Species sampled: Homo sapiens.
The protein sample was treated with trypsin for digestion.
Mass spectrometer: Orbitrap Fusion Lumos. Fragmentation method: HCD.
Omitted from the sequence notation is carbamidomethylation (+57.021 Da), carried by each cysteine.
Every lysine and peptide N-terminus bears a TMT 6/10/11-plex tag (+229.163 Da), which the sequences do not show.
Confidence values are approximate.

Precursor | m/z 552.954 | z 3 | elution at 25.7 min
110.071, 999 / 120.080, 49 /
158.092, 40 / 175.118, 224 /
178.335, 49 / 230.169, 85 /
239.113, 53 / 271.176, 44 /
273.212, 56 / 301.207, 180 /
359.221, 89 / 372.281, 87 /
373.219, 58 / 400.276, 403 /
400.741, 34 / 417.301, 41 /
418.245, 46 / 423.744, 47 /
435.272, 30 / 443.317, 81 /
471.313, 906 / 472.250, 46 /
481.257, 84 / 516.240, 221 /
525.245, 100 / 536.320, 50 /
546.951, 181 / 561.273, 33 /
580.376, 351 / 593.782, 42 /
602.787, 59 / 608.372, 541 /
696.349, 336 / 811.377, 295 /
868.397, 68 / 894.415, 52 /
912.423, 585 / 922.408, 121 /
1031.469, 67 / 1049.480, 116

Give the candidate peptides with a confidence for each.
AVAHHTDCTFIR
Confidence: high

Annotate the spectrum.
175.118 (y1), 435.272 (y3), 536.320 (y4), 696.349 (y5), 811.377 (y6), 912.423 (y7), 1049.480 (y8), 525.245 (y8 2+), 301.207 (b1), 400.276 (b2), 471.313 (b3), 608.372 (b4), 373.219 (b5 2+), 423.744 (b6 2+), 481.257 (b7 2+), 561.273 (b8 2+), 158.092 (y1-NH3), 271.176 (y2-NH3), 418.245 (y3-NH3), 894.415 (y7-H2O), 1031.469 (y8-H2O), 516.240 (y8-H2O 2+), 472.250 (b7-H2O 2+), 602.787 (b9-H2O 2+), 273.212 (a1), 372.281 (a2), 443.317 (a3), 580.376 (a4), 546.951 (parent-H2O 3+), 239.113 (int(HT)), 110.071 (imm H), 120.080 (imm F), 230.169 (whole tag)

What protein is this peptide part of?
26S proteasome regulatory subunit 8 (PSMC5, P62195), residues 202 to 213.

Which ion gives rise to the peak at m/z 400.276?
m/z 400.276 is due to b2, that is, the first 2 residues (AV), charge 1+.

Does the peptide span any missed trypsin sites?
No missed cleavages.